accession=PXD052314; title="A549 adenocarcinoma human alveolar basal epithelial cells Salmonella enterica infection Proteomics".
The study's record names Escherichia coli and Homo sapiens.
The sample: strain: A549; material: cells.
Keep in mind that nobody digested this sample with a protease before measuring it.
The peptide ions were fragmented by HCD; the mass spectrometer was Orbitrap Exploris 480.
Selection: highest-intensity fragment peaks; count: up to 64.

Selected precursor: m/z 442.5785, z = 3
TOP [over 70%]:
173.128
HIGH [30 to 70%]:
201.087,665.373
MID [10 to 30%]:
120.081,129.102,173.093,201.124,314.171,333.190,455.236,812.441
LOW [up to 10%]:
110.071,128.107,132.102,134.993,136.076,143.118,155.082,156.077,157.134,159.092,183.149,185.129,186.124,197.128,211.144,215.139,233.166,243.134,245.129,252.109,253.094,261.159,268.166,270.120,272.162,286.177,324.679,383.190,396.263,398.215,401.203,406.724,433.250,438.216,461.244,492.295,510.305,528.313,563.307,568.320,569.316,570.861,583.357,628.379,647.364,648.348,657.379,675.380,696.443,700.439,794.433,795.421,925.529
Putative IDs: {"SLAEIFPLGKNH": "very strong, 99%"}
Error: -0.2 ppm
Share of listed intensity explained: 86%
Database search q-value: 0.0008
Protein's organism: Homo sapiens
Observed mass: 1324.714 Da
Order not shown by the fragments: S1-L2
Peak assignments: y1 = 156.077; y2 = 270.120; y3 = 398.215; y4 = 455.236; y5 = 568.320; y6 = 665.373; y6^2+ = 333.190; y7 = 812.441; y7^2+ = 406.724; y8 = 925.529; y10^2+ = 563.307; b2 = 201.124; b3 = 272.162; b4 = 401.203; y2-H2O = 252.109; y2-NH3 = 253.094; y6-NH3 = 648.348; y6-NH3^2+ = 324.679; y7-NH3 = 795.421; b4-H2O = 383.190; a2 = 173.128; internal LA-CO = 157.134; internal AE-CO = 173.093; internal PL-CO = 183.149; internal LA = 185.129; internal GK = 186.124; internal AE = 201.087; internal PL = 211.144; internal EI-CO = 215.139; internal IF-CO = 233.166; internal EI = 243.134; internal FP = 245.129; internal IF = 261.159; internal PLG = 268.166; internal LAE = 314.171; internal PLGK = 396.263; internal PLGKN = 510.305; imm. H = 110.071; imm. F = 120.081